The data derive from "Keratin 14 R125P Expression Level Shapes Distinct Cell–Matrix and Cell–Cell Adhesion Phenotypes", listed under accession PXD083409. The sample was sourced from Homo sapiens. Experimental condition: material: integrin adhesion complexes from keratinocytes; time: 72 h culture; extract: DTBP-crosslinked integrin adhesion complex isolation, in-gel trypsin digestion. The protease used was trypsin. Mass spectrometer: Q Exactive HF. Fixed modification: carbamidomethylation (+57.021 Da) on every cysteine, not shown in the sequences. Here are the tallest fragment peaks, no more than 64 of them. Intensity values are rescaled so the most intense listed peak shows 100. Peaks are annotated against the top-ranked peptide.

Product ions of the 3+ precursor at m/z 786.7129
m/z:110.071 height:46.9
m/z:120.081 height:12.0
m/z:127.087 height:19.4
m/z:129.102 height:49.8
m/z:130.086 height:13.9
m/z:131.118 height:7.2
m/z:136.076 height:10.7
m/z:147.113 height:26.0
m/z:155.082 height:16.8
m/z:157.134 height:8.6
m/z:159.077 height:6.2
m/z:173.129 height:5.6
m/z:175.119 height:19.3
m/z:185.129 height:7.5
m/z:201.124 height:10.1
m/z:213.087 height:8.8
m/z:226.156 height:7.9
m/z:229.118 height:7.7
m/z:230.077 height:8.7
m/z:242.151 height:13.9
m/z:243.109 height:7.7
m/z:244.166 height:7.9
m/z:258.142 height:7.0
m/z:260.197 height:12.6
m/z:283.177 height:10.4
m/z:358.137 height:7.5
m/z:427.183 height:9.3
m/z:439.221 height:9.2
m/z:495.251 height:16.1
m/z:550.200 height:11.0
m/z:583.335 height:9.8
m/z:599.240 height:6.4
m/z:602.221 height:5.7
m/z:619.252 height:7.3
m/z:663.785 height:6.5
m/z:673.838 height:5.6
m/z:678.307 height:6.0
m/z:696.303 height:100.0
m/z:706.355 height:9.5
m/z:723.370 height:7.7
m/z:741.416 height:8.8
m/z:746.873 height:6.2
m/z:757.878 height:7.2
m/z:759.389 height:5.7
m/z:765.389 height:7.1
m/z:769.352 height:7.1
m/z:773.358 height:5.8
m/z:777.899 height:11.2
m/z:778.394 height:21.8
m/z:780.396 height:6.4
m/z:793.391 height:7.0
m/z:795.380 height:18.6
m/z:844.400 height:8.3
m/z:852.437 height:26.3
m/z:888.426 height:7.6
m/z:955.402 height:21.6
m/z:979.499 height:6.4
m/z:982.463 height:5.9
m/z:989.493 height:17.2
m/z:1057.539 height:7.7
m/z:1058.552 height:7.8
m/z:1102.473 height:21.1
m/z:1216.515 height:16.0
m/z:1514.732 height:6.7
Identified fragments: 147.113 (y1 +K) | 260.197 (y2 +L) | 583.335 (y4 +WH) | 852.437 (y7 +GPD) | 989.493 (y8 +H) | 495.251 (y8^2) | 1514.732 (y13) | 757.878 (y13^2) | 793.391 (y14^2 +A) | 155.082 (b2 +GP) | 283.177 (b3 +K) | 773.358 (b7) | 129.102 (y1-H2O) | 130.086 (y1-NH3) | 778.394 (y6-NH3) | 127.087 (a2) | 427.183 (internal-PDVD) | 110.071 (imm. H)
Top candidate: GPKM[Oxidation]DIDAPDVDVHGPDWHLK, probability 0.90
Modified residues: oxidation on M4
Elemental formula: C104H156N28O33S
Monoisotopic mass: 2357.1110 Da
Mass error: +2.5 ppm
Intensity explained: 39%
Cleavages seen: 9 of 20
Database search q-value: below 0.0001
Protein match: Neuroblast differentiation-associated protein AHNAK (AHNAK, Q09666)
Residues: 2027-2047
Taxon: Homo sapiens
Residues the ladder does not order: G1-P2, M4-D7, P9-V13, G15-D17, W18-H19